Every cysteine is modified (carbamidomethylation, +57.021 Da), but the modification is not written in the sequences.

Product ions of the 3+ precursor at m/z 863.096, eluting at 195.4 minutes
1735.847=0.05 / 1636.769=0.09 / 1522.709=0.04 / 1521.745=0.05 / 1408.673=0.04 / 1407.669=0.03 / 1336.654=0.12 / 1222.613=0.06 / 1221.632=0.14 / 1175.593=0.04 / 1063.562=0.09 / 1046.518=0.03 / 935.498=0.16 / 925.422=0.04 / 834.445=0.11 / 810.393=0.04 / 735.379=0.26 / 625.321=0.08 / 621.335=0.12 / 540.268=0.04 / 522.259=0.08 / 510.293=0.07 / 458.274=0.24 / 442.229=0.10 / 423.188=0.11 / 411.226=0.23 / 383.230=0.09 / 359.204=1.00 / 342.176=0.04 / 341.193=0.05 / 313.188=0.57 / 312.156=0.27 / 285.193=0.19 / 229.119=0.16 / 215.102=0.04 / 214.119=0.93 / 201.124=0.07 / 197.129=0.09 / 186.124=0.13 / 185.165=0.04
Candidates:
  (carb)-GLVEPVDVVDNADGTQTVNYVPSR - secure
Modified residues: carbamylation on the N-terminus; Molecular formula: C110H175N31O41; Neutral mass: 2586.266 Da; Order not fixed by the main ion series: G1-L2, P5-V8, G14-T15, P22-R24
Fragment assignments:
a2 186.12
int. PV 197.13
int. TV 201.12
b2 214.12
int. VD 215.10
int. VE 229.12
a3 285.19
int. PVD 312.16
b3 313.19
y3-H2O 341.19
y3-NH3 342.18
y3 359.20
int. PVDV 411.23
b4 442.23
y4 458.27
int. PVDVV 510.29
y5 621.34
int. PVDVVD 625.32
y6 735.38
y7 834.45
y8 935.50
y9-NH3 1046.52
y9 1063.56
y11 1221.63
y12 1336.65
y13 1407.67
y13+i 1408.67
y14 1521.75
y15 1636.77
y16 1735.85

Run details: Taxon: Homo sapiens. Sample conditions: material: cell line; strain: CAOV3. The enzyme used for digestion was trypsin. Fragmentation by HCD.